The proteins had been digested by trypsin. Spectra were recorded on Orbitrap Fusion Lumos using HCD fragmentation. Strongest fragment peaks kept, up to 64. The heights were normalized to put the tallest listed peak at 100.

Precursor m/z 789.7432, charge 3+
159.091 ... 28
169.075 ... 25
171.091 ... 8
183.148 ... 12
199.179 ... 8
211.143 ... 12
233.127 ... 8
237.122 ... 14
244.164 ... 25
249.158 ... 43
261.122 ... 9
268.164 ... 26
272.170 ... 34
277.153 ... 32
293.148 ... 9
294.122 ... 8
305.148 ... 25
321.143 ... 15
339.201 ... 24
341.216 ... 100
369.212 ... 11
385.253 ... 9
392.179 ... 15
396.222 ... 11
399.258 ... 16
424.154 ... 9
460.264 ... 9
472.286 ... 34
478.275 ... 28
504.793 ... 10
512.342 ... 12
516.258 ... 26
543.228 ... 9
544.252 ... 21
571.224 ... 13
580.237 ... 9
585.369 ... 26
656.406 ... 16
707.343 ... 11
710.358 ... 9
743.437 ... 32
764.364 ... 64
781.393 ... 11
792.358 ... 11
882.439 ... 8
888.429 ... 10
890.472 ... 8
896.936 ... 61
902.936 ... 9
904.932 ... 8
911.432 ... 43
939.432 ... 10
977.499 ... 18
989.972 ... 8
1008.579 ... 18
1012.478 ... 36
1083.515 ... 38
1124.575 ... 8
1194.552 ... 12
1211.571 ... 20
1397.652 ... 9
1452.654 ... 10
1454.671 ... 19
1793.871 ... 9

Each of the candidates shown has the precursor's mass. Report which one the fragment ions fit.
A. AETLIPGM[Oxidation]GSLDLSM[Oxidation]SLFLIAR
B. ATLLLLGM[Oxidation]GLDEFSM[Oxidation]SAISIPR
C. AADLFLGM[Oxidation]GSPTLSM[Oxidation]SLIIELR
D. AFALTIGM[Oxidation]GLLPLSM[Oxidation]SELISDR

Answer B: ATLLLLGM[Oxidation]GLDEFSM[Oxidation]SAISIPR. How many b and y ions match? 0 for A, 11 for B, 0 for C and 0 for D.

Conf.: very strong
Explained peaks: 472.286 = y4 | 272.170 = y2 | 743.437 = y7 | 585.369 = y5 | 268.164 = b3-H2O | 977.499 = y9 | 656.406 = y6 | 399.258 = b4 | 512.342 = b5 | 385.253 = y3 | 890.472 = y8 | 1124.575 = y10